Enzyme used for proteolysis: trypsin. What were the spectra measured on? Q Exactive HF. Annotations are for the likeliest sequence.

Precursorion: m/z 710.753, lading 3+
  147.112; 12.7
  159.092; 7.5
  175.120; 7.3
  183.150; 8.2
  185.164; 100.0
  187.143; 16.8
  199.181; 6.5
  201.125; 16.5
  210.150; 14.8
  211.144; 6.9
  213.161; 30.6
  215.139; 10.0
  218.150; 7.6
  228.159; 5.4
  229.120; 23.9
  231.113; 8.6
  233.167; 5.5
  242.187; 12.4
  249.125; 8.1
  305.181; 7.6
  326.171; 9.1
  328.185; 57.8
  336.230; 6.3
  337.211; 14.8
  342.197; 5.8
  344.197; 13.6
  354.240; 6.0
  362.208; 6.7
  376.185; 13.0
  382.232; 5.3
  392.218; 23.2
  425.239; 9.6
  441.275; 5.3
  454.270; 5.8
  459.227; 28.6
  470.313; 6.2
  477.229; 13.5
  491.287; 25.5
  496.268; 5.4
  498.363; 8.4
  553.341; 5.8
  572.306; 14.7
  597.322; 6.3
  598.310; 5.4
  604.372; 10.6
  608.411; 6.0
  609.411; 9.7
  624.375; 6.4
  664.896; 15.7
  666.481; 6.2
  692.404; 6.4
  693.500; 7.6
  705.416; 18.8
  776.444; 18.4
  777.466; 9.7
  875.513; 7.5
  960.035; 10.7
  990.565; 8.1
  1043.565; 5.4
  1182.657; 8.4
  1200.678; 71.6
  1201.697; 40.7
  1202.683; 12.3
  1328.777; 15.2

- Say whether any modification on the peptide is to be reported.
  No.

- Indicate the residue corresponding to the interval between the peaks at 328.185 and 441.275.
  Observed difference: 113.090. Matching residue: leucine or isoleucine (L/I). Residue mass: 113.084.

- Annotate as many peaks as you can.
  y1 +K 147.112
y2 +A 218.150
y3 +S 305.181
y4 +S 392.218
y5 +V 491.287
y6 +I 604.372
y7 +T 705.416
y8 +A 776.444
y9 +V 875.513
y10 +D 990.565
y12 +PL 1200.678
y13 +K 1328.777
y13++ 664.896
b2 +VI 213.161
b3 +D 328.185
b4 +L 441.275
y2-NH3 201.125
y12-H2O 1182.657
a2 185.164
internal-PL-CO 183.150
internal-TI-CO 187.143
internal-PL 211.144
internal-TI 215.139
internal-ID 229.120
internal-FT-H2O 231.113
internal-IK 242.187
internal-FT 249.125
internal-PLD 326.171
internal-LFT-H2O 344.197
internal-LFT 362.208
internal-DLF 376.185
internal-PLDV 425.239
internal-KPLD 454.270
internal-PLDVAT 597.322

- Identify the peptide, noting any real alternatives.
  VIDLFTIKPLDVATIVSSAK
Match confidence: 0.99
Other contenders: nothing close

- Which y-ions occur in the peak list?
  y1, y2, y3, y4, y5, y6, y7, y8, y9, y10, y12 and y13.

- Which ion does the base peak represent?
  The peak at m/z 185.164 is the ion a2, which here means the first 2 residues (VI), charge 1+, minus CO.